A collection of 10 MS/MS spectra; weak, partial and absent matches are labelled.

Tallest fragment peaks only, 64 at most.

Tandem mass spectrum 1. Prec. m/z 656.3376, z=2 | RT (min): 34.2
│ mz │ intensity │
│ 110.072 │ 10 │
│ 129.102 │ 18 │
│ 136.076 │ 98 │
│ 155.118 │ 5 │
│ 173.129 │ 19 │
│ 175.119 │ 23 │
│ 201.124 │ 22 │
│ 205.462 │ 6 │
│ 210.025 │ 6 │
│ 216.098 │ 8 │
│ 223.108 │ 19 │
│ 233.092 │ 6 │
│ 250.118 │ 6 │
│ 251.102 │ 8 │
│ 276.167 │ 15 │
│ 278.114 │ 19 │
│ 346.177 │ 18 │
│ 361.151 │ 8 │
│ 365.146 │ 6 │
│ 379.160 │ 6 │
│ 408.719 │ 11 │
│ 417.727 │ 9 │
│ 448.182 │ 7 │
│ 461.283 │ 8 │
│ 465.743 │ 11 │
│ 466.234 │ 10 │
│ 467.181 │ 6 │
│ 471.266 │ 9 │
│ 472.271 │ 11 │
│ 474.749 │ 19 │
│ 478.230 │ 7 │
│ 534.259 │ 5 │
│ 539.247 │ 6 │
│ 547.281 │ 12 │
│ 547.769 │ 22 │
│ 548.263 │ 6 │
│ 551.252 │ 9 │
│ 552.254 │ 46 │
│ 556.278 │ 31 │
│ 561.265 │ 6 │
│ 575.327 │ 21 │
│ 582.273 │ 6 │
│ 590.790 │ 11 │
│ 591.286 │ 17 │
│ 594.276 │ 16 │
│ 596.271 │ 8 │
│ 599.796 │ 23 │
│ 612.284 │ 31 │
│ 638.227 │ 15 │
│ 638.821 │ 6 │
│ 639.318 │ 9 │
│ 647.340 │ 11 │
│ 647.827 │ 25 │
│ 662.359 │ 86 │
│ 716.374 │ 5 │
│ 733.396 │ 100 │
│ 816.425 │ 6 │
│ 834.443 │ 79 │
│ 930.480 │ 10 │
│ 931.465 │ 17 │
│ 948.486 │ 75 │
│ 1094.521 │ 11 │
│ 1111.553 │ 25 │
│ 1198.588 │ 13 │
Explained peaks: 136.076 (immonium Y); 173.129 (a2); 175.119 (y1); 201.124 (b2); 216.098 (internal-NT); 223.108 (internal-SY-CO); 233.092 (internal-SY-H2O); 250.118 (internal-YN-CO); 251.102 (internal-SY); 276.167 (y2); 278.114 (internal-YN); 346.177 (b3-H2O); 361.151 (internal-YNT-H2O); 365.146 (internal-SYN); 379.160 (internal-YNT); 408.719 (y7-H2O²⁺); 417.727 (y7²⁺); 461.283 (y3); 465.743 (y8-H2O²⁺); 466.234 (y8-NH3²⁺); 474.749 (y8²⁺); 478.230 (b4); 547.769 (y9-NH3²⁺); 556.278 (y9²⁺); 561.265 (b5-H2O); 575.327 (y4); 590.790 (y10-H2O²⁺); 591.286 (y10-NH3²⁺); 599.796 (y10²⁺); 647.827 (parent-NH3²⁺); 662.359 (y5); 716.374 (y6-NH3); 733.396 (y6); 834.443 (y7); 930.480 (y8-H2O); 931.465 (y8-NH3); 948.486 (y8); 1094.521 (y9-NH3); 1111.553 (y9); 1198.588 (y10)
Sequence: LSYNTASNK(cam)TR
Reliability: 0.90
Modified residues: carbamidomethylation on K9
Error: +2.1 ppm
Share of listed intensity explained: 78%
Precursor neutral mass: 1310.661 Da
Order not fixed by the main ion series: none

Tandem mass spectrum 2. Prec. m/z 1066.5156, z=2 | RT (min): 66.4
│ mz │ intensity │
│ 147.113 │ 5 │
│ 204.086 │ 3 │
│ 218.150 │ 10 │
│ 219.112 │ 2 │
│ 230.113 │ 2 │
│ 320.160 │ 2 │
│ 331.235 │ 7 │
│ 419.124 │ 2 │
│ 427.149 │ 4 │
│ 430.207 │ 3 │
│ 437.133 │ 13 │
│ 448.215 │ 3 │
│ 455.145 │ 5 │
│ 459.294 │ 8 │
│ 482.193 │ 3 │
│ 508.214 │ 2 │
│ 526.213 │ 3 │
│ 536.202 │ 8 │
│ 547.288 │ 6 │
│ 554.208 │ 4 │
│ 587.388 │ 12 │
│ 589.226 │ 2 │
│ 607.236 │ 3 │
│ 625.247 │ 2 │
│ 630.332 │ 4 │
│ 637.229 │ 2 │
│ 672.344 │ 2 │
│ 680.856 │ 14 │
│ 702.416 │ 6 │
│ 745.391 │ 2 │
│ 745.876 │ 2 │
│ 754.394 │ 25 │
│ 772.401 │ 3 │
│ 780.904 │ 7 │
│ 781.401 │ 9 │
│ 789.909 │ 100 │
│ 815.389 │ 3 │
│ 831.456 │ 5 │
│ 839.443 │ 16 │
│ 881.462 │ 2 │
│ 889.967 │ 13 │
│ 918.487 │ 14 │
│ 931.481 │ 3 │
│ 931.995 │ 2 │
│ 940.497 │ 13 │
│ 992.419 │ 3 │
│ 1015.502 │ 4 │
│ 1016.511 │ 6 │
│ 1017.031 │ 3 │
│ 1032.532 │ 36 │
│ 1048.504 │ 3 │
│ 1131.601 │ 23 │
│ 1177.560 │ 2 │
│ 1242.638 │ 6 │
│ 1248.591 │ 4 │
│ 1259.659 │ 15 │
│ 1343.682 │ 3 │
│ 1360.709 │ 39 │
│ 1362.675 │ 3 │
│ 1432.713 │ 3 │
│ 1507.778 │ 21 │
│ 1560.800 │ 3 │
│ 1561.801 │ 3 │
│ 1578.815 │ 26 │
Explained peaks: 147.113 (y1); 218.150 (y2); 219.112 (internal-AF); 230.113 (internal-TQ); 320.160 (internal-AFT); 331.235 (y3); 427.149 (a4); 437.133 (b4-H2O); 455.145 (b4); 459.294 (y5); 536.202 (b5-H2O); 554.208 (b5); 587.388 (y6); 607.236 (b6-H2O); 625.247 (b6); 630.332 (y12²⁺); 672.344 (y13-NH3²⁺); 680.856 (y13²⁺); 702.416 (y7); 745.391 (y14-H2O²⁺); 745.876 (y14-NH3²⁺); 754.394 (y14²⁺); 780.904 (y15-H2O²⁺); 781.401 (y15-NH3²⁺); 789.909 (y15²⁺); 831.456 (y8); 839.443 (y16²⁺); 881.462 (y17-NH3²⁺); 889.967 (y17²⁺); 918.487 (y9); 931.481 (y18-H2O²⁺); 940.497 (y18²⁺); 1015.502 (y10-NH3); 1032.532 (y10); 1131.601 (y11); 1242.638 (y12-NH3); 1259.659 (y12); 1343.682 (y13-NH3); 1360.709 (y13); 1507.778 (y14); 1560.800 (y15-H2O); 1561.801 (y15-NH3); 1578.815 (y15)
Sequence: TC(triox)TTVAFTQVNSEDKGALAK
Reliability: 0.90
Modified residues: trioxidation on C2
Error: +3.0 ppm
Share of listed intensity explained: 89%
Precursor neutral mass: 2131.017 Da
Order not fixed by the main ion series: T1-C2, G16-A17

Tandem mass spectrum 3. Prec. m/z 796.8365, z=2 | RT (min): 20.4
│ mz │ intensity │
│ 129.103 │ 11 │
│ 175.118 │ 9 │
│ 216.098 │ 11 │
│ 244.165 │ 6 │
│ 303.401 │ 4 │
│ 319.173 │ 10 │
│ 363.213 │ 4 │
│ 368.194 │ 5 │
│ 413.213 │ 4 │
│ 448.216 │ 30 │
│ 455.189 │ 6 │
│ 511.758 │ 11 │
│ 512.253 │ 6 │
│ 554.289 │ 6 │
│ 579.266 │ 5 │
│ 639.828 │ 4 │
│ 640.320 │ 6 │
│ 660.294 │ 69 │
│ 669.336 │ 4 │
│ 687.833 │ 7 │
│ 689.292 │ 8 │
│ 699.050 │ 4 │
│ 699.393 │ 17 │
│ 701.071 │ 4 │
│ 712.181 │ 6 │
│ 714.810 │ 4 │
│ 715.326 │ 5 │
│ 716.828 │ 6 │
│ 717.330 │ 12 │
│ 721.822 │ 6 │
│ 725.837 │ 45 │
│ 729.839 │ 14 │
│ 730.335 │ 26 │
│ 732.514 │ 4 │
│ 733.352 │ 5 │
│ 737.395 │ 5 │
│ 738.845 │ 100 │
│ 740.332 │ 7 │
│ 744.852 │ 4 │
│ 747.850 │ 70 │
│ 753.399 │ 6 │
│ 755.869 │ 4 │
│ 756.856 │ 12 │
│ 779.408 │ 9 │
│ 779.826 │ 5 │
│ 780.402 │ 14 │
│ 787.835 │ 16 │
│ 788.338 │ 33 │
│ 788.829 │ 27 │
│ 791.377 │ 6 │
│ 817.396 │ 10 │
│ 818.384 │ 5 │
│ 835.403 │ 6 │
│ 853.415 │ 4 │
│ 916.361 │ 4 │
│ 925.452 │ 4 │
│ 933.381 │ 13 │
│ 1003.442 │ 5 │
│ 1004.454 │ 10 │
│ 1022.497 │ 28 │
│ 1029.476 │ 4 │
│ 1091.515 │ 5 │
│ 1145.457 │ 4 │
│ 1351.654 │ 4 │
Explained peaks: 175.118 (y1); 216.098 (b2); 319.173 (y3); 363.213 (internal-PHK); 448.216 (y4); 511.758 (y9²⁺); 660.294 (y6); 689.292 (y12²⁺); 747.850 (parent-H3PO4²⁺); 787.835 (parent-H2O²⁺); 788.338 (parent-NH3²⁺); 835.403 (b8-H3PO4); 916.361 (b8-NH3); 925.452 (y8); 933.381 (b8); 1022.497 (y9); 1091.515 (y10-H3PO4); 1145.457 (b10)
Sequence: NTSTS(ph)PHKPDEGSR
Reliability: 0.85
Alternatives: NTST(ph)SPHKPDEGSR 0.05; NTS(ph)TSPHKPDEGSR 0.05
Modified residues: phosphorylation on S5
Error: -2.7 ppm
Share of listed intensity explained: 42%
Precursor neutral mass: 1591.658 Da
Order not fixed by the main ion series: N1-T2, S3-S5, H7-K8, P9-D10, G12-S13

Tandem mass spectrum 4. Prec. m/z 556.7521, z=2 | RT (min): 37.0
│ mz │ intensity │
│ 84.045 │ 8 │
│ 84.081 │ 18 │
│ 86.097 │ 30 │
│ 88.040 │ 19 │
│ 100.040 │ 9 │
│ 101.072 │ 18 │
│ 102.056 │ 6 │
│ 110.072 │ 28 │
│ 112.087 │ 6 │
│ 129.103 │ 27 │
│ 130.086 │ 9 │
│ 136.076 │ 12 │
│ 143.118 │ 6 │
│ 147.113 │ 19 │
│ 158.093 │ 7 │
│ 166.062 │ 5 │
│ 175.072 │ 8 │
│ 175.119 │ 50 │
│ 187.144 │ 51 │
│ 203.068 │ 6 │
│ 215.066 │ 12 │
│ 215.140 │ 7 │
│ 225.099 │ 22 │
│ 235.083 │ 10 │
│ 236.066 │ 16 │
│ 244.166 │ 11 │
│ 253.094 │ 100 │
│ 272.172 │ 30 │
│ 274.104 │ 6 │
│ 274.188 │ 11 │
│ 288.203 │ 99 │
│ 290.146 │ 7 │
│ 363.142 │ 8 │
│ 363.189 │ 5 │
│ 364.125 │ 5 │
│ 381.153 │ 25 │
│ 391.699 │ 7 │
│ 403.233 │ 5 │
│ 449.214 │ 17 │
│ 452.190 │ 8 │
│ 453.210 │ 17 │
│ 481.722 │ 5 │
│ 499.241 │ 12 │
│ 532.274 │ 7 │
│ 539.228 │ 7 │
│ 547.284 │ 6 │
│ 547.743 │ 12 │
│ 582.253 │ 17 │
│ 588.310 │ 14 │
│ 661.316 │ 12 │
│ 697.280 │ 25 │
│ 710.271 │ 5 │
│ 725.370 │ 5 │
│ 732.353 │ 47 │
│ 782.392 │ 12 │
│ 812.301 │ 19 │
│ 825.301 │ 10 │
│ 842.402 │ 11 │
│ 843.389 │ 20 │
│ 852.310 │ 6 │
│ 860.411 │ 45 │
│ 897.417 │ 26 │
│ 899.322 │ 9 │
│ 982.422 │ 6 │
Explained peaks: 84.045 (immonium E-H2O); 86.097 (immonium L/I); 88.040 (a1); 101.072 (immonium Q); 102.056 (immonium E); 110.072 (immonium H); 112.087 (immonium R-NH3); 158.093 (y1-NH3); 175.119 (y1); 225.099 (a2); 235.083 (b2-H2O); 253.094 (b2); 288.203 (y2); 363.142 (b3-H2O); 364.125 (b3-NH3); 381.153 (b3); 403.233 (y3); 452.190 (b4); 499.241 (y8²⁺); 532.274 (y4); 547.743 (parent-H2O²⁺); 661.316 (y5); 710.271 (b6); 732.353 (y6); 825.301 (b7); 842.402 (y7-H2O); 843.389 (y7-NH3); 860.411 (y7)
Sequence: DHQAEEDLR
Reliability: 0.99
Modified residues: none
Error: +0.2 ppm
Share of listed intensity explained: 57%
Precursor neutral mass: 1111.490 Da
Order not fixed by the main ion series: none

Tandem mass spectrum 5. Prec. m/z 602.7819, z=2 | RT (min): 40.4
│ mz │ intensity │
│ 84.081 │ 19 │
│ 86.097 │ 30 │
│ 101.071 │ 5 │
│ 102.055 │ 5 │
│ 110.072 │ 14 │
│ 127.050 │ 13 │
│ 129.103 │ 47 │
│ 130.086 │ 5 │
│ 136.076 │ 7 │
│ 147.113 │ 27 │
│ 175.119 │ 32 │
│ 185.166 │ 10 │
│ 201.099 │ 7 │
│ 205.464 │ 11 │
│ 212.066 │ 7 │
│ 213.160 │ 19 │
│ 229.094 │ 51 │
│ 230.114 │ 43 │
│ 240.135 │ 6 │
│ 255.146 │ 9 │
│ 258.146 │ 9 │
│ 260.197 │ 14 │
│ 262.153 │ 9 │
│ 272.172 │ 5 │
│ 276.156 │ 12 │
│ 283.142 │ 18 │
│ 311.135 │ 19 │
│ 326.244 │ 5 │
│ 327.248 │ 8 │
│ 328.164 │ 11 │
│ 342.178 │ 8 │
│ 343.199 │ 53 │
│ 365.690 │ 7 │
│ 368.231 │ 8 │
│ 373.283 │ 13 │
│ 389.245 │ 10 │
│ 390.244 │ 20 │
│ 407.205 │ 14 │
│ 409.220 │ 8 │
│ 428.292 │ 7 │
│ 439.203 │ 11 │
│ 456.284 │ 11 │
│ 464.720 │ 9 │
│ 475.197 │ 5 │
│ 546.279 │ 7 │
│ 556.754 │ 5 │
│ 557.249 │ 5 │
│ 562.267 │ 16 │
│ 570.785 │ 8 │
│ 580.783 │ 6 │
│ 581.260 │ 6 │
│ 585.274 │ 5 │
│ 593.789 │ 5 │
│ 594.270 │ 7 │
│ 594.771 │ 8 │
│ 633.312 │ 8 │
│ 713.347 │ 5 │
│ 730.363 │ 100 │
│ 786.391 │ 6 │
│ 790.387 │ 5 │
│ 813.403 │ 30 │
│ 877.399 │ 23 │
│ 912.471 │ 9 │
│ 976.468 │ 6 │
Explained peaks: 110.072 (immonium H); 175.119 (y1); 201.099 (a2); 212.066 (b2-NH3); 229.094 (b2); 262.153 (y2); 311.135 (b3-NH3); 328.164 (b3); 407.205 (y7-CH4SO²⁺); 409.220 (y3); 439.203 (y7²⁺); 475.197 (b4); 546.279 (y4); 570.785 (parent-CH4SO²⁺); 594.270 (parent-NH3²⁺); 594.771 (parent-NH3²⁺ M+1); 633.312 (y5); 730.363 (y6); 813.403 (y7-CH4SO); 877.399 (y7); 912.471 (y8-CH4SO); 976.468 (y8)
Sequence: (cam)-NGVM(ox)PSHFSR
Reliability: 0.55
Alternatives: none of these 0.45
Precursor neutral mass: 1203.549 Da

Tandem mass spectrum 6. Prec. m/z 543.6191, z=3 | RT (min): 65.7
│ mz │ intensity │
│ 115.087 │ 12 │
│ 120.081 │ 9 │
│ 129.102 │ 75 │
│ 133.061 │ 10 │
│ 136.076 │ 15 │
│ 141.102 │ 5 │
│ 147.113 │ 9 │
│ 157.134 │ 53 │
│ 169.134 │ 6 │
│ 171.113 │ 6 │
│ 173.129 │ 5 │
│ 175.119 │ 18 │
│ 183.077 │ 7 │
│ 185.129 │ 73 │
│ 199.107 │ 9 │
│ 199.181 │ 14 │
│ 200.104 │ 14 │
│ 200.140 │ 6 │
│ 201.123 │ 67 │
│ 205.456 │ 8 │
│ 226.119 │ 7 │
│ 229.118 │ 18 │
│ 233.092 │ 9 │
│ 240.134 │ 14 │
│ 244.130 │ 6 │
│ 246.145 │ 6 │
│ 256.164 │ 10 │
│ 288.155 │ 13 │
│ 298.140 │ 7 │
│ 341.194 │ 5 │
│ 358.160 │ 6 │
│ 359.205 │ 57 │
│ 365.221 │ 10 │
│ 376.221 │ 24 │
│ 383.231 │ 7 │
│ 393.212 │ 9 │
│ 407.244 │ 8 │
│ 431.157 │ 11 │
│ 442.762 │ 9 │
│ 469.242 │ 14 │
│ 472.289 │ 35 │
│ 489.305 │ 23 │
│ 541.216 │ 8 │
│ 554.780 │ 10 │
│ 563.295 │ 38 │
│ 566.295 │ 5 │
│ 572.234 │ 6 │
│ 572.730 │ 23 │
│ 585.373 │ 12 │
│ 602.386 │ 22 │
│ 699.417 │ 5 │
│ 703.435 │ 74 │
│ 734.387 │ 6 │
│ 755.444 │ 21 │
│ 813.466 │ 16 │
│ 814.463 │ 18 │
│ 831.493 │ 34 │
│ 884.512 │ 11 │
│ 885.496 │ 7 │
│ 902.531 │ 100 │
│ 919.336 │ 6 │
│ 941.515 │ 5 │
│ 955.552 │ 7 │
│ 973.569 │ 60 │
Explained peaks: 175.119 (y1); 201.123 (a2); 229.118 (b2); 341.194 (y3-H2O); 358.160 (b3); 359.205 (y3); 472.289 (y4); 563.295 (y9-H2O²⁺); 585.373 (y5); 699.417 (y6); 813.466 (y7); 941.515 (y8)
Sequence: DLEKW(ox)QNNLLPSR
Reliability: 0.70
Alternatives: none of these 0.30
Precursor neutral mass: 1627.835 Da

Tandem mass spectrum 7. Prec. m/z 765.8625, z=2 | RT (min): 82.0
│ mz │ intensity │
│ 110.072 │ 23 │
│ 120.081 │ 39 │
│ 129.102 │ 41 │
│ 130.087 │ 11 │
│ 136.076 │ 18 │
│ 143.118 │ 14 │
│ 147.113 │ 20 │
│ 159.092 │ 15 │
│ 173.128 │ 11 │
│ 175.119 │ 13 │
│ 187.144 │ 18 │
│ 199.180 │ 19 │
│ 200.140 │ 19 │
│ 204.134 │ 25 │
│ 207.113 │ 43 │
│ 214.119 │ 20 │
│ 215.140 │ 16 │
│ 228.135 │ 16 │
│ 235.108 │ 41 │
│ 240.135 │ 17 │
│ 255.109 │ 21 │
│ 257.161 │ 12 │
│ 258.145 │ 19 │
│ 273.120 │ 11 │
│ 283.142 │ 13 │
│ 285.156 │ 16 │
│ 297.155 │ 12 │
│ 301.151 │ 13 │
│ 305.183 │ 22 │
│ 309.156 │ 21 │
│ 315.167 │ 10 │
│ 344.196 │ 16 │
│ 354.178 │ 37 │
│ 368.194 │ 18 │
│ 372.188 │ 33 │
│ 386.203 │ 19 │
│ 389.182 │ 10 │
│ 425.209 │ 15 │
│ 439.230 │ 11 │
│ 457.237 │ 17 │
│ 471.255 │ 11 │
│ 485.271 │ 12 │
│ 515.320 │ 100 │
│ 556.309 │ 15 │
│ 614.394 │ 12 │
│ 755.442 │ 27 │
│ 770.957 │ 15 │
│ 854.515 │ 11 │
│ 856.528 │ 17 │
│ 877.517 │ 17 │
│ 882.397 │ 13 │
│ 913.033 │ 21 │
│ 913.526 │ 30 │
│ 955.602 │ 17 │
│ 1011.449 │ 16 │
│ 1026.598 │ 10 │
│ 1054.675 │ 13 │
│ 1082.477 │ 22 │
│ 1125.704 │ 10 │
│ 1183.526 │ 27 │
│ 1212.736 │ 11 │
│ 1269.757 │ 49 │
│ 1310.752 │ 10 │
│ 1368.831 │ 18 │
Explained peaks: none
Sequence: unassigned
Precursor neutral mass: 1529.710 Da

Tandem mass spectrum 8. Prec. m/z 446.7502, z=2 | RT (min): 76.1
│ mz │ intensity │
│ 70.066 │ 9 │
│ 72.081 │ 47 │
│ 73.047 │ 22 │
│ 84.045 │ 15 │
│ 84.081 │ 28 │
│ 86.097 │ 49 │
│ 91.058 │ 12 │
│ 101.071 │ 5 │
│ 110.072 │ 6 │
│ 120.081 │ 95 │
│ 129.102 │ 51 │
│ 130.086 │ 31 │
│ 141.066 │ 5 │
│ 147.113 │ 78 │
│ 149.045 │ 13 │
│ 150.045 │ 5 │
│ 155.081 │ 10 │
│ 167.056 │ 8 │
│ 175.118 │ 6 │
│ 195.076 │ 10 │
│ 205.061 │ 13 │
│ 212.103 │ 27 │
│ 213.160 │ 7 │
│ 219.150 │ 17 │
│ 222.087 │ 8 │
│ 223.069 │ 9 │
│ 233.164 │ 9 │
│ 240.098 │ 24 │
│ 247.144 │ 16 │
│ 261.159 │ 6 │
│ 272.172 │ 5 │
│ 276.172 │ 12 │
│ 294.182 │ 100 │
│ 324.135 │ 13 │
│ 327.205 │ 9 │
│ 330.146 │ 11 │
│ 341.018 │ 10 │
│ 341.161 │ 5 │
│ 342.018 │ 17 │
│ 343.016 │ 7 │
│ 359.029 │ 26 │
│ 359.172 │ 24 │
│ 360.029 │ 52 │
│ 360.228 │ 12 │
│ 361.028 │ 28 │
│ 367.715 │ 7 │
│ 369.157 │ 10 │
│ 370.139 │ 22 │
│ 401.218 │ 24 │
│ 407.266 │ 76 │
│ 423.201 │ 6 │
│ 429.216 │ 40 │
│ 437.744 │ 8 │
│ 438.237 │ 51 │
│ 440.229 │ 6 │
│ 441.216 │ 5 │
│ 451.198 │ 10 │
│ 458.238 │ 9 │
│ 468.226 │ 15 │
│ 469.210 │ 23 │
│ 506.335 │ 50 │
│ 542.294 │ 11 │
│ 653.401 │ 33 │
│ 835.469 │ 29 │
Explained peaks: 72.081 (immonium V); 84.081 (immonium K-NH3); 86.097 (immonium L/I); 120.081 (immonium F); 129.102 (y1-H2O); 130.086 (y1-NH3); 141.066 (a2); 147.113 (y1); 212.103 (a3); 213.160 (internal-VI); 219.150 (internal-FV-CO); 222.087 (b3-H2O); 223.069 (b3-NH3); 233.164 (internal-IF-CO); 240.098 (b3); 247.144 (internal-FV); 261.159 (internal-IF); 276.172 (y2-H2O); 294.182 (y2); 327.205 (y5²⁺); 330.146 (internal-Q(-nh3)AF); 360.228 (internal-FVI); 369.157 (b4-H2O); 370.139 (b4-NH3); 407.266 (y3); 429.216 (internal-Q(-nh3)AFV); 437.744 (parent-H2O²⁺); 438.237 (parent-NH3²⁺); 468.226 (b5-H2O); 469.210 (b5-NH3); 506.335 (y4); 653.401 (y5); 835.469 (y7)
Sequence: GQ(-nh3)AFVIFK
Reliability: 0.70
Alternatives: none of these 0.30
Precursor neutral mass: 891.486 Da

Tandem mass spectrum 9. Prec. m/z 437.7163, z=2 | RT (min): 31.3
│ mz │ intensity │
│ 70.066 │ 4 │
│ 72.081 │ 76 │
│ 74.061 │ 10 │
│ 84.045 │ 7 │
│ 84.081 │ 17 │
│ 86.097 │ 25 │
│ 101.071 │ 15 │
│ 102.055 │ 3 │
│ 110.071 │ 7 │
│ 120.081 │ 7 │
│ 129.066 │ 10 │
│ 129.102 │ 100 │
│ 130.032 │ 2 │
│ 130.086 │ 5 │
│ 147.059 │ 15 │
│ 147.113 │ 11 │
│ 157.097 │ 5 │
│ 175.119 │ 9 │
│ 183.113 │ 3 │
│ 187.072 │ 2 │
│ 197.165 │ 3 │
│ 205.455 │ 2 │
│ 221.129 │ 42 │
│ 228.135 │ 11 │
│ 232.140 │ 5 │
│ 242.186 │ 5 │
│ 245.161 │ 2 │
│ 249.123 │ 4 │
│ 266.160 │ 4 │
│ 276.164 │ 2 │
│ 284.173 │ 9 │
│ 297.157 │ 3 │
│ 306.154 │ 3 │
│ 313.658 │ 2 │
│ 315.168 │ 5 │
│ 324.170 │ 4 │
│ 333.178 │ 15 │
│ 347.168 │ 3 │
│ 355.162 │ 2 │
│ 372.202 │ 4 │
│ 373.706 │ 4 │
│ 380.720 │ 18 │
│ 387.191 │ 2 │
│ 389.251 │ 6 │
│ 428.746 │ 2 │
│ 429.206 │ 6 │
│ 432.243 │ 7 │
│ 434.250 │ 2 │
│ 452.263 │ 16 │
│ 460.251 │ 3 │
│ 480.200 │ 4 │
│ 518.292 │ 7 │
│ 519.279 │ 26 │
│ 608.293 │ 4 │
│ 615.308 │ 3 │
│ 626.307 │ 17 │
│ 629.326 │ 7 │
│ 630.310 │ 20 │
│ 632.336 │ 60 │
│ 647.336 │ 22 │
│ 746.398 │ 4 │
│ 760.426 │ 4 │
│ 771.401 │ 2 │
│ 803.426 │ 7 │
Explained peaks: 70.066 (immonium P); 74.061 (a1); 84.081 (immonium K-NH3); 110.071 (immonium H); 120.081 (immonium F); 129.102 (y1-H2O); 130.086 (y1-NH3); 147.113 (y1); 221.129 (a2); 249.123 (b2); 266.160 (y2-H2O); 284.173 (y2); 313.658 (y5²⁺); 387.191 (y6²⁺); 429.206 (parent-NH3²⁺); 434.250 (y4-H2O); 452.263 (y4); 626.307 (y5)
Sequence: TFC(pam)PAHK
Reliability: 0.75
Alternatives: none of these 0.25
Precursor neutral mass: 873.418 Da

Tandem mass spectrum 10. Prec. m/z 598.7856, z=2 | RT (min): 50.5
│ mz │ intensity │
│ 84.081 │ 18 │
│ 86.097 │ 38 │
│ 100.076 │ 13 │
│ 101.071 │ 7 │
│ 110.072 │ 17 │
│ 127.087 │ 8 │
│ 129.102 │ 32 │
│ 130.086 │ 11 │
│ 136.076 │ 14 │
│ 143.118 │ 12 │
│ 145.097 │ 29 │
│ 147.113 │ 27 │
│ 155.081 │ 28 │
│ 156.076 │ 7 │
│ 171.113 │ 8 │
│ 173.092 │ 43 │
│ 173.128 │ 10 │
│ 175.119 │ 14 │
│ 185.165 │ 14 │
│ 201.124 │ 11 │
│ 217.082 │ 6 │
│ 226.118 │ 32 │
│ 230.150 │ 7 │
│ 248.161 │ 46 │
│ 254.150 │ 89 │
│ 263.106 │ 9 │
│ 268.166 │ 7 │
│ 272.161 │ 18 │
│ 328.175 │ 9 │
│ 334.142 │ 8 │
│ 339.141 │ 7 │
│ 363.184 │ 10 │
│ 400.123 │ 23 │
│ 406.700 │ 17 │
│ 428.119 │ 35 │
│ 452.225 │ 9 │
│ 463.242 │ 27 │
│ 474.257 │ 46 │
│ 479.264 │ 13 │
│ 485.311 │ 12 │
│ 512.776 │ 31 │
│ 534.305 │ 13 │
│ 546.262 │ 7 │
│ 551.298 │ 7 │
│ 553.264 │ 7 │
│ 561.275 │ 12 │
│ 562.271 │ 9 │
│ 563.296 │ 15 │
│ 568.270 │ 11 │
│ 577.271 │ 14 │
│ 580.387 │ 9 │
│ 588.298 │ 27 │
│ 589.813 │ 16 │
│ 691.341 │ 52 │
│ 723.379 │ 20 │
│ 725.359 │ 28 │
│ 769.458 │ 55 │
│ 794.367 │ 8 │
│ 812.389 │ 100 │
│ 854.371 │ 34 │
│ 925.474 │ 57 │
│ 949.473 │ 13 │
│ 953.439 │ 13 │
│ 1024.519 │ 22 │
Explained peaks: 84.081 (immonium K-NH3); 101.071 (immonium Q); 129.102 (y1-H2O); 130.086 (y1-NH3); 145.097 (a2); 147.113 (y1); 155.081 (b2-H2O); 173.092 (b2); 226.118 (b3-H2O); 479.264 (y4); 854.371 (y7); 953.439 (y8)
Sequence: ATAVM(ox)P(ox)DGQFK
Reliability: 0.65
Alternatives: none of these 0.35
Precursor neutral mass: 1195.557 Da

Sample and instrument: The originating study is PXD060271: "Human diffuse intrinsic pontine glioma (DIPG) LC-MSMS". Sample species: Homo sapiens. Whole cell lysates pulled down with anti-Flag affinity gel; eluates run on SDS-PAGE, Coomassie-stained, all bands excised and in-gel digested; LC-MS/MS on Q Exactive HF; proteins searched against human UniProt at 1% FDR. Protein cleavage by trypsin. Precursors were fragmented using HCD; instrument: Q Exactive HF.